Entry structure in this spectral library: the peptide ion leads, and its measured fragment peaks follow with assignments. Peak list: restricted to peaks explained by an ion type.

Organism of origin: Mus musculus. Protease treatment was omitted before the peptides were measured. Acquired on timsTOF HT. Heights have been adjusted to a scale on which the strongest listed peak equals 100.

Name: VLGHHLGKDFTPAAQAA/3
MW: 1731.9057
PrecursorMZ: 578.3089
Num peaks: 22
368.19 8 internal PAAQ
379.24 4 a4+
407.24 5 b4+
479.27 4 b9++
544.30 17 b5+
594.32 9 b11-H2O++
603.33 22 b11++
603.83 23 b11++ isotope
639.38 9 b6-H2O+
657.38 16 b6+
678.36 9 b13-H2O++
687.37 74 b13++
713.89 31 b14-H2O++
714.39 34 b14-H2O++ isotope
722.89 100 b14++
777.91 12 b15-H2O++
778.41 37 b15-NH3++
786.92 91 b15++
813.92 12 b16-NH3++
822.43 6 b16++
822.93 10 b16++ isotope
1205.64 7 b11+
Confidence: confident